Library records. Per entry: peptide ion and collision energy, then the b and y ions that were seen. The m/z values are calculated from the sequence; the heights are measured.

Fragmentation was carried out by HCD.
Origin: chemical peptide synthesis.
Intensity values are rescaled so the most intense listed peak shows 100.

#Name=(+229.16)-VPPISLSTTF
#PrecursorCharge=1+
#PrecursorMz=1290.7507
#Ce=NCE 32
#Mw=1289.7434
(329.239,31) = b1+;(426.291,5) = b2+;(636.428,7) = b4+
(723.460,10) = b5+;(836.544,6) = b6+;(865.467,4) = y8+
(923.576,6) = b7+;(962.519,100) = y9+;(1024.624,4) = b8+
(1125.672,3) = b9+

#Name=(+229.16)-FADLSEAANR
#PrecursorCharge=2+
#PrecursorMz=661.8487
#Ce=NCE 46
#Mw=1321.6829
(175.119,61) = y1+;(289.162,8) = y2+;(377.239,31) = b1+
(431.236,33) = y4+;(448.276,19) = b2+;(560.279,5) = y5+
(563.303,100) = b3+;(647.311,6) = y6+;(676.387,26) = b4+
(760.395,32) = y7+;(763.419,27) = b5+;(875.422,4) = y8+
(892.461,19) = b6+;(946.459,6) = y9+;(963.498,4) = b7+

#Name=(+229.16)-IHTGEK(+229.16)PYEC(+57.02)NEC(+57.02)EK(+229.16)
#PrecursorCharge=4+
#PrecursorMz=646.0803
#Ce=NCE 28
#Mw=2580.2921
(333.178,17) = y3++;(375.566,14) = b6+++;(376.276,58) = y1+
(384.216,6) = b5++;(454.721,5) = y5++;(480.313,10) = b2+
(505.318,67) = y2+;(558.629,16) = b10+++;(562.845,91) = b6++
(596.643,41) = b11+++;(639.657,100) = b12+++;(665.349,80) = y3+
(692.903,12) = b8++;(693.001,18) = b13+++;(736.015,8) = b14+++
(757.424,33) = b9++;(794.392,17) = y4+;(837.440,19) = b10++
(894.461,24) = b11++;(908.435,9) = y5+;(958.982,26) = b12++

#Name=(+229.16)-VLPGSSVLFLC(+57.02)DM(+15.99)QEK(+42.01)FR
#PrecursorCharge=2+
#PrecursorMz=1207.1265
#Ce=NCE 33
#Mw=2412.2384
(175.119,7) = y1+;(322.187,3) = y2+;(329.239,68) = b1+
(442.323,100) = b2+;(492.293,7) = y3+;(539.375,2) = b3+
(596.397,3) = b4+;(621.336,2) = y4+;(683.429,4) = b5+
(749.394,2) = y5+;(770.461,5) = b6+;(869.529,9) = b7+
(896.429,8) = y6+;(982.613,10) = b8+;(986.469,2) = y16++
(1129.682,5) = b9+;(1171.487,3) = y8+;(1242.766,3) = b10+
(1284.571,2) = y9+;(1431.640,3) = y10+;(1517.823,3) = b12+
(1971.930,1) = y16+

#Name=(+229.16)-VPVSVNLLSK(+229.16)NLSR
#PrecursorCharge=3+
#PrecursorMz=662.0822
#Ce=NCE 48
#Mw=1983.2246
(175.119,34) = y1+;(262.151,8) = y2+;(329.239,100) = b1+
(375.235,8) = y3+;(426.291,6) = b2+;(467.288,2) = y6++
(489.278,10) = y4+;(523.830,2) = y7++;(525.360,19) = b3+
(580.372,3) = y8++;(612.392,29) = b4+;(637.393,2) = y9++
(686.927,2) = y10++;(711.460,7) = b5+;(730.443,5) = y11++
(779.978,2) = y12++;(825.503,12) = b6+;(828.504,6) = y13++
(846.536,2) = y5+;(933.568,9) = y6+;(938.587,2) = b7+
(1046.652,8) = y7+;(1159.736,3) = y8+;(1273.779,6) = y9+
(1372.847,2) = y10+;(1459.879,4) = y11+

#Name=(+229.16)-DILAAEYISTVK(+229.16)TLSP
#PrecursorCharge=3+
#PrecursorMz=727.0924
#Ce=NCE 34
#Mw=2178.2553
(116.071,15) = y1+;(203.103,19) = y2+;(345.197,4) = b1+
(458.281,6) = b2+;(571.365,11) = b3+;(642.402,23) = b4+
(713.440,23) = b5+;(774.492,11) = y5+;(842.482,100) = b6+
(873.561,3) = y6+;(882.021,13) = b12++;(932.545,11) = b13++
(974.608,3) = y7+;(989.087,8) = b14++;(1005.545,53) = b7+
(1032.603,4) = b15++;(1061.640,9) = y8+;(1118.630,6) = b8+